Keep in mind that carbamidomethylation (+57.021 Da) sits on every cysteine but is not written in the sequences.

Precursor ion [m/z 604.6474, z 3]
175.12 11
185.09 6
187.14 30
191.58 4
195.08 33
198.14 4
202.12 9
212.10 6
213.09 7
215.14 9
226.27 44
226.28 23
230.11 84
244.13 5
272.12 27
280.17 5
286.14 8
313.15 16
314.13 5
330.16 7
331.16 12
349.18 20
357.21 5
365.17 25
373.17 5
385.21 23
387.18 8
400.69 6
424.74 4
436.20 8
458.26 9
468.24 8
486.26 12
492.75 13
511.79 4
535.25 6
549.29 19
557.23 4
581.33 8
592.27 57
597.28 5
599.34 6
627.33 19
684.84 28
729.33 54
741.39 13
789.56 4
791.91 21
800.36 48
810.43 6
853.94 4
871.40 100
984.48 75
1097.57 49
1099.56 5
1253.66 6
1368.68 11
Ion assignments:
175.12 y1
187.14 internal-TL-28
202.12 a2
212.10 b2-18
213.09 b2-17
215.14 internal-TL
230.11 b2
272.12 internal-DGV
286.14 internal-LDG
313.15 b3-18
314.13 b3-17
330.16 internal-TLD
331.16 b3
349.18 y3
365.17 y7(2+)
385.21 internal-LDGV
387.18 internal-TLDG
400.69 y8(2+)
436.20 y9(2+)
492.75 y10(2+)
535.25 y5
549.29 y11(2+)
592.27 y6
627.33 y13(2+)
684.84 y14(2+)
729.33 y7
741.39 y15(2+)
791.91 y16(2+)
800.36 y8
810.43 b8-18
871.40 y9
984.48 y10
1097.57 y11
1253.66 y13
1368.68 y14
ID: TQTLDGVIIAAHGADSSR (99%)
Modifications: none
Formula: C75H126N24O28
Monoisotopic mass: 1810.9173 Da
Mass error: +1.7 ppm
Explained intensity: 80%
Backbone bonds with an ion: 13 of 17
Source protein: Uncharacterized protein (CHLRE_17g734450v5, A8IW44)

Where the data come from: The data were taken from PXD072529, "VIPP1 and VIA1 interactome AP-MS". Organisms in this study: Synechocystis sp. PCC 6803 and Chlamydomonas reinhardtii. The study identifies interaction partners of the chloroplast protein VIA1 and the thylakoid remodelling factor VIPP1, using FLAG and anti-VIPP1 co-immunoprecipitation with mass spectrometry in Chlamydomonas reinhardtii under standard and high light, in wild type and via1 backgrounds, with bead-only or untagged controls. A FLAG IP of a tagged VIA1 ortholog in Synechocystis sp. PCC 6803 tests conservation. Recorded for this sample: extract: co-immunoprecipitation eluate, in-gel trypsin digest. Digested with trypsin. Fragmentation by HCD.